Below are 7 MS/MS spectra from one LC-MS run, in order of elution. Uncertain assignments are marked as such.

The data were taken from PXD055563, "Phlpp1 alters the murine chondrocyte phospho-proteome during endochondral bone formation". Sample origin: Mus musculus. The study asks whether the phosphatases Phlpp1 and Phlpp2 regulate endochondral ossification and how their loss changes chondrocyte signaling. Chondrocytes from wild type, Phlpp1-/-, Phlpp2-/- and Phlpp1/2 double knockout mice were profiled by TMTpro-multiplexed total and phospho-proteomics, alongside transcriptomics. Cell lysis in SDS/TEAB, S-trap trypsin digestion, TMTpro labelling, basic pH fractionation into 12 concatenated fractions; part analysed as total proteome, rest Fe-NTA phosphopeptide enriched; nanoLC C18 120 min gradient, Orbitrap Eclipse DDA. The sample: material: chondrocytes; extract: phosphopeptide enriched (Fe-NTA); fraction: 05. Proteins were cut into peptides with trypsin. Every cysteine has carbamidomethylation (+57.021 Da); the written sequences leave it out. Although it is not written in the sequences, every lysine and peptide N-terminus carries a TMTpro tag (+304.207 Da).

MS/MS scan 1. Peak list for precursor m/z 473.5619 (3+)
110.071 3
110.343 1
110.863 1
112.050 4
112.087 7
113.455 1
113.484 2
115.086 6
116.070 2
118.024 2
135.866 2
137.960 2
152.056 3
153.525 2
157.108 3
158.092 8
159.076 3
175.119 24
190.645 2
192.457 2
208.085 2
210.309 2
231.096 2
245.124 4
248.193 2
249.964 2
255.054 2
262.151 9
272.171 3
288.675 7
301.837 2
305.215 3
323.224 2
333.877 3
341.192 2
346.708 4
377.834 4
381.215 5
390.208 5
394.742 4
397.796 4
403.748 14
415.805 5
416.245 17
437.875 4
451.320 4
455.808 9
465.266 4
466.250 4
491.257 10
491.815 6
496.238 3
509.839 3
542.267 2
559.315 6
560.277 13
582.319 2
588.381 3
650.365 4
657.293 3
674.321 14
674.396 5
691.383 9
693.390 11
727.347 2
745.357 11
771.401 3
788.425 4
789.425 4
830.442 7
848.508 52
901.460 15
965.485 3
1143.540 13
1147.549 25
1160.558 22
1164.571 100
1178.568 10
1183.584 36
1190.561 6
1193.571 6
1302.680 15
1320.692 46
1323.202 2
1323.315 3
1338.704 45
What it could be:
#1 DRANS[Phospho]TQSR (0.98)
Ions assigned: 175.119 is y1 | 901.460 is y8-H3PO4 | 674.321 is y6-H3PO4 | 560.277 is y5-H3PO4 | 745.357 is y7-H3PO4 | 491.257 is y4 | 262.151 is y2 | 158.092 is y1-NH3 | 288.675 is b2^2+ | 112.087 is immonium R-NH3 | 830.442 is b5-H3PO4 | 559.315 is b2-NH3 | 390.208 is y3 | 381.215 is b4^2+ | 466.250 is b6-H3PO4^2+ | 245.124 is y2-NH3 | 305.215 is tag ion | 157.108 is y1-H2O

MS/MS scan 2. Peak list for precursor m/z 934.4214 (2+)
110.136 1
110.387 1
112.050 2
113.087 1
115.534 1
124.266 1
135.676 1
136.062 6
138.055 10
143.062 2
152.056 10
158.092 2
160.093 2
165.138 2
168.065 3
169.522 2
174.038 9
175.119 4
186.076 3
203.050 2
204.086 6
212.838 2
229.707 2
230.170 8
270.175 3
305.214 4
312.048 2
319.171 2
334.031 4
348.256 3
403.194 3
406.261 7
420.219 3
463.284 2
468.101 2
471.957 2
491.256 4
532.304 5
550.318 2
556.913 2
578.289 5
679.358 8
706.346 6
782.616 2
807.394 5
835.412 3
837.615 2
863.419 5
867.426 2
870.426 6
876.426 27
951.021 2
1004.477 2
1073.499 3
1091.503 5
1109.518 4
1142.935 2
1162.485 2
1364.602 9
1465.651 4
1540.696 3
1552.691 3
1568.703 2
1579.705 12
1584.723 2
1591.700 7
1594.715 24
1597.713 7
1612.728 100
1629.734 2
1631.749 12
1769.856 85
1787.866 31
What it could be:
#1 TGSESS[Phospho]QTGASATSGR (0.70)
#2 TGSES[Phospho]SQTGASATSGR (0.30)
The fragments leave the site open.
Ions assigned, taking the likeliest candidate: 1364.602 is y15-H3PO4 | 679.358 is b4 | 406.261 is b1 | 706.346 is y8 | 807.394 is y9 | 1091.503 is y12-H3PO4 | 578.289 is y6 | 532.304 is b3-H2O | 175.119 is y1 | 491.256 is y5 | 305.214 is tag ion | 835.412 is b6-H3PO4 | 420.219 is y4 | 403.194 is y4-NH3 | 1162.485 is b8 | 463.284 is b2 | 1004.477 is y11-H3PO4 | 550.318 is b3 | 158.092 is y1-NH3 | 319.171 is y3

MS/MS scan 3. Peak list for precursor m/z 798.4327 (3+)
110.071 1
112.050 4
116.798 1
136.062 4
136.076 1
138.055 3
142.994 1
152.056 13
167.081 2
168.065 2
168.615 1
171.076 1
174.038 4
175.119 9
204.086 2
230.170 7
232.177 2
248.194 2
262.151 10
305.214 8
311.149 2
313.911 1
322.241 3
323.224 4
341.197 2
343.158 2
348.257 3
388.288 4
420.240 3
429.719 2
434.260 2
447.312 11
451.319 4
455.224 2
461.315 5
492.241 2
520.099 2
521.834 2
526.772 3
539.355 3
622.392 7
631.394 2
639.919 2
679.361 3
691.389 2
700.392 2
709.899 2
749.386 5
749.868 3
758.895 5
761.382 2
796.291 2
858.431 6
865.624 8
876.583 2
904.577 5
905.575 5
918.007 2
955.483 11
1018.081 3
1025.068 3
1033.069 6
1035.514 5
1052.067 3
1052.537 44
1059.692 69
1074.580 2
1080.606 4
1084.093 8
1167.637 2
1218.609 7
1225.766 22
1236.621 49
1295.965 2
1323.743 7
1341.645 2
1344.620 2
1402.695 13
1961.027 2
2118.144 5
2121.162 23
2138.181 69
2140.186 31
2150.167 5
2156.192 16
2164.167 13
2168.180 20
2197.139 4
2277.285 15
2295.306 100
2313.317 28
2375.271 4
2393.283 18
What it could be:
#1 RKPS[Phospho]PSPPPPTATESR (0.85)
#2 RKPSPS[Phospho]PPPPTATESR (0.10)
The fragments leave the site open.
Ions assigned, taking the likeliest candidate: 1059.692 is b4-H3PO4 | 1236.621 is y12 | 1052.537 is y10 | 2393.283 is prec | 1402.695 is y14-H3PO4 | 447.312 is b2^2+ | 955.483 is y9 | 262.151 is y2 | 175.119 is y1 | 865.624 is a2 | 305.214 is tag ion | 1323.743 is b6-H2O | 1218.609 is y12-H2O | 622.392 is b6-H3PO4^2+ | 858.431 is y8 | 461.315 is b1 | 1035.514 is y10-NH3 | 526.772 is y10^2+ | 761.382 is y7 | 876.583 is b2-NH3 | 429.719 is y8^2+ | 918.007 is y15-H3PO4^2+ | 492.241 is y4

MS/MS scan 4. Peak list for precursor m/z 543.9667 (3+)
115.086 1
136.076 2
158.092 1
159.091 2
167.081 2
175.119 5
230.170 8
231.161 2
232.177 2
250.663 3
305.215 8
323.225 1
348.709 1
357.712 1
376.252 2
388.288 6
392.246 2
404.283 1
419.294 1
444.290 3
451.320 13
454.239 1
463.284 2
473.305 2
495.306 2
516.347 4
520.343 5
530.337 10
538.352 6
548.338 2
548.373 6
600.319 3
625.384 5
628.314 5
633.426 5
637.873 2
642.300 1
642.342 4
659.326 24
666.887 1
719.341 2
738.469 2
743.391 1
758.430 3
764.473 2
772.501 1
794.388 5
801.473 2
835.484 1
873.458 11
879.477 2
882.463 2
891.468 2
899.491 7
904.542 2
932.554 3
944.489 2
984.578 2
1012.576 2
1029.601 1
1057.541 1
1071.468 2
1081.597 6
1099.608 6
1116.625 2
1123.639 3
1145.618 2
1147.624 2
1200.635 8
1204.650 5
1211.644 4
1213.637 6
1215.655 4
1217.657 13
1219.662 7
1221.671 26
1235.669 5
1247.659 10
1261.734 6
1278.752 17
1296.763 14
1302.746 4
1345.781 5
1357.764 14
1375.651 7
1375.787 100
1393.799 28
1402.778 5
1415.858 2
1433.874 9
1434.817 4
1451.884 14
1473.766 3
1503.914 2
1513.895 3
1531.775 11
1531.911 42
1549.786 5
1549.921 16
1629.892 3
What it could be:
#1 SSYTRLS[Phospho]K (0.90)
Ions assigned: 451.320 is y1 | 305.215 is tag ion | 899.491 is b5 | 1081.597 is b7-H3PO4 | 633.426 is y3-H3PO4 | 520.343 is y2-H3PO4 | 642.342 is b3 | 1629.892 is prec | 392.246 is b1 | 136.076 is immonium Y | 882.463 is b5-NH3 | 1012.576 is b6 | 984.578 is a6 | 743.391 is b4

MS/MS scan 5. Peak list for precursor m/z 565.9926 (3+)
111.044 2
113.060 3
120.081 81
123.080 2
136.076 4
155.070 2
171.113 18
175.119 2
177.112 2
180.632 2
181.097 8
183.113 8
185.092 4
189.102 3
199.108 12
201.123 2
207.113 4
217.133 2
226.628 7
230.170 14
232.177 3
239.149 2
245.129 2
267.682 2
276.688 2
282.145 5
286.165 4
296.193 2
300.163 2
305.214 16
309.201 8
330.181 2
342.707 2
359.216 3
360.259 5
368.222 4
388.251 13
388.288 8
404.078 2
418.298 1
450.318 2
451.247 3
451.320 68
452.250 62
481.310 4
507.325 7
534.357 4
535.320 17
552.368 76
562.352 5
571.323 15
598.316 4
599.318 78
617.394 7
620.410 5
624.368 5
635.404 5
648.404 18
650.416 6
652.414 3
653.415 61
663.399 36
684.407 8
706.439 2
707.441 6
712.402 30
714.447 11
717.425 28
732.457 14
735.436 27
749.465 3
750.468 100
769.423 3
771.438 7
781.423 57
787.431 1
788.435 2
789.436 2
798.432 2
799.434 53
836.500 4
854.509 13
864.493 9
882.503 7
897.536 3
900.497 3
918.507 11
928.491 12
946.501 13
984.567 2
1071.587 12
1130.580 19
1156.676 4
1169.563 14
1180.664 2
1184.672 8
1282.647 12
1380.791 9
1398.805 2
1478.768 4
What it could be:
#1 M[Oxidation]FLSFPTTK (0.99)
Ions assigned: 750.468 is y4 | 120.081 is immonium F | 599.318 is b2 | 552.368 is y2 | 451.320 is y1 | 452.250 is b1 | 653.415 is y3 | 781.423 is b4-H2O | 799.434 is b4 | 712.402 is b3 | 735.436 is b4-CH4SO | 171.113 is internal PT-CO | 648.404 is b3-CH4SO | 535.320 is b2-CH4SO | 305.214 is tag ion | 571.323 is a2 | 732.457 is y4-H2O | 946.501 is b5 | 199.108 is internal PT | 928.491 is b5-H2O | 918.507 is a5 | 684.407 is a3 | 183.113 is internal LS-H2O | 181.097 is internal PT-H2O | 882.503 is b5-CH4SO | 771.438 is a4 | 635.404 is y3-H2O | 534.357 is y2-H2O | 897.536 is y5 | 984.567 is y6 | 201.123 is internal LS | 267.682 is y2-H2O^2+ | 217.133 is internal FP-CO | 276.688 is y2^2+ | 245.129 is internal FP

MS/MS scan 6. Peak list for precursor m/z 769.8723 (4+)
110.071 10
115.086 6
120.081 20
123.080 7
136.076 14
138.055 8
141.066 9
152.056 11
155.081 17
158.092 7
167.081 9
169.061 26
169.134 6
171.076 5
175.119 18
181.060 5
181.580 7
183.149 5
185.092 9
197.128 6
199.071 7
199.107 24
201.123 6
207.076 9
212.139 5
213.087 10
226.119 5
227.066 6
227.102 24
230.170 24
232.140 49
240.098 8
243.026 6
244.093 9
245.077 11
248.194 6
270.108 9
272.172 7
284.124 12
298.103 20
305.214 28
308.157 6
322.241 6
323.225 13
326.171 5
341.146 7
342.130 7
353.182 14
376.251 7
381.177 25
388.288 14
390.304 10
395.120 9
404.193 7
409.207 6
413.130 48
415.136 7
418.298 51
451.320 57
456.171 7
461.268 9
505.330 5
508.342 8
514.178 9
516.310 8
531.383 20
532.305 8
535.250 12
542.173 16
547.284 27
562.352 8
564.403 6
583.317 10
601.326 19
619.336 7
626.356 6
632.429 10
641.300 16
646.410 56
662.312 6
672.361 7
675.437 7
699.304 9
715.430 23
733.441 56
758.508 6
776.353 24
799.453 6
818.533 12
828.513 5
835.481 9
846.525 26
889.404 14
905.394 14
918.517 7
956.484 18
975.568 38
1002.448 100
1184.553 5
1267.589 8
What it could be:
#1 LLDSLEPPGEPGPSTS[Phospho]IPENDTVDGR (0.75)
#2 LLDSLEPPGEPGPS[Phospho]TSIPENDTVDGR (0.15)
#3 LLDSLEPPGEPGPST[Phospho]SIPENDTVDGR (0.10)
The fragments leave the site open.
Ions assigned, taking the likeliest candidate: 1002.448 is y9 | 646.410 is b3 | 733.441 is b4 | 418.298 is b1 | 232.140 is y2 | 975.568 is b6 | 305.214 is tag ion | 547.284 is y5 | 846.525 is b5 | 381.177 is internal EPPG | 776.353 is y7 | 715.430 is b4-H2O | 531.383 is b2 | 175.119 is y1 | 905.394 is y8 | 535.250 is internal PPGEPG | 818.533 is a5 | 284.124 is internal PGE | 390.304 is a1 | 341.146 is internal PEN | 158.092 is y1-NH3 | 456.171 is internal PEND | 662.312 is y6 | 828.513 is b5-H2O | 1184.553 is y11-H3PO4

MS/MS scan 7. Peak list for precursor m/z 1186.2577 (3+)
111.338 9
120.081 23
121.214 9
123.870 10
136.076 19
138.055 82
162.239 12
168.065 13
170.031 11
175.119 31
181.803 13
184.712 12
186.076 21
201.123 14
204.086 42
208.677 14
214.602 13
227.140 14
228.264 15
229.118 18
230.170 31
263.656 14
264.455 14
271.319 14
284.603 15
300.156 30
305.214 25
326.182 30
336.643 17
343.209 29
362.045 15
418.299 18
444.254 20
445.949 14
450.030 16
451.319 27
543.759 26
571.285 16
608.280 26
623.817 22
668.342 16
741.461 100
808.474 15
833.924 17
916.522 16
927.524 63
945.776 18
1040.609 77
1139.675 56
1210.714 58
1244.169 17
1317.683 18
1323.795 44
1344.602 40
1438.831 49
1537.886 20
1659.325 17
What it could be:
#1 VRS[Phospho]TEEEEATESGTEVDLAVLADLALTPAR (0.60)
#2 VRST[Phospho]EEEEATESGTEVDLAVLADLALTPAR (0.35)
The fragments leave the site open.
Ions assigned, taking the likeliest candidate: 741.461 is y7 | 1040.609 is y10 | 927.524 is y9 | 1210.714 is y12 | 1139.675 is y11 | 1438.831 is y14 | 1323.795 is y13 | 1344.602 is b8 | 175.119 is y1 | 326.182 is y3-NH3 | 300.156 is internal DLA | 343.209 is y3 | 543.759 is b6^2+ | 608.280 is b7^2+ | 305.214 is tag ion | 623.817 is b8-H3PO4^2+ | 1537.886 is y15 | 444.254 is y4 | 229.118 is internal EV | 201.123 is internal EV-CO